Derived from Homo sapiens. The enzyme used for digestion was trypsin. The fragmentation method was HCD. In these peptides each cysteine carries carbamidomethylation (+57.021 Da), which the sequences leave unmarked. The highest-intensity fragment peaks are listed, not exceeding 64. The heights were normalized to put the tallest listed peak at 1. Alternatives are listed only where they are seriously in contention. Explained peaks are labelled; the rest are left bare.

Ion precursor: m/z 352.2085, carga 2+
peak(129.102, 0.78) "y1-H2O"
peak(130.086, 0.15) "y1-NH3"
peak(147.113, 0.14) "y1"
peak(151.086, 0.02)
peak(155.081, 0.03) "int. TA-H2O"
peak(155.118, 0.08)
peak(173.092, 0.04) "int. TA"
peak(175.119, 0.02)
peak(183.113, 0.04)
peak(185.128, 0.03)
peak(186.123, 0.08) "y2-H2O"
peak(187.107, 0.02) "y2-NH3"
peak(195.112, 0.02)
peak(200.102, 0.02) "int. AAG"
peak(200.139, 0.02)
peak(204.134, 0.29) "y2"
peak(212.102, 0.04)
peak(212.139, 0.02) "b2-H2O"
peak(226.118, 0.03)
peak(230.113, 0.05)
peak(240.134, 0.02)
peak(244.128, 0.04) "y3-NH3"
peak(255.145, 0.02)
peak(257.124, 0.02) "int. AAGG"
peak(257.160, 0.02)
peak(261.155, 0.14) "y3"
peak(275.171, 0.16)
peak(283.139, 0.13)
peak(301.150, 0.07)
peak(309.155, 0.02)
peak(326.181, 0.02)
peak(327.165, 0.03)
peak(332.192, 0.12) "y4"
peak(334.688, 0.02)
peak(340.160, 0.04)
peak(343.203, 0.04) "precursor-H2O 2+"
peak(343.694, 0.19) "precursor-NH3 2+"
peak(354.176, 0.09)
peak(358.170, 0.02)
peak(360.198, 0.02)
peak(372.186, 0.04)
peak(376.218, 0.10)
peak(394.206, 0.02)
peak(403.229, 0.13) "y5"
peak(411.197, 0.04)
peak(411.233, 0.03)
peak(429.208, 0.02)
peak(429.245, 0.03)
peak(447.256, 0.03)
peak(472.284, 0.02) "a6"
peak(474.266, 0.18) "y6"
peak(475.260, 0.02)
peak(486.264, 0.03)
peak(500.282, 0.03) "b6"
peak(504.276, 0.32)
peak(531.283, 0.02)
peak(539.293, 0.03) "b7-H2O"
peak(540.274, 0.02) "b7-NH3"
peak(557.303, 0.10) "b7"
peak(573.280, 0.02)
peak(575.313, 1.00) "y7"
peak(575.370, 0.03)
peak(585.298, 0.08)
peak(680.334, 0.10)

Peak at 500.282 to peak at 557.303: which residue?
The observed gap, 57.021, agrees with the residue mass of glycine (G), 57.021.

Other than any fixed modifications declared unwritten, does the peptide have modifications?
No reportable modification.

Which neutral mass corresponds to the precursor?
The value is 702.402 Da, the product of (m/z − 1.00728) and 2.

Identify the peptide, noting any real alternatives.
{"KTAAAGGK": 0.99}
Probable second peptide in the scan: KAGATAGK (2+, m/z 352.21): b2 200.139, b3 257.160, y3 275.171, y4 376.218, b5 429.245, y5 447.256, y6 504.276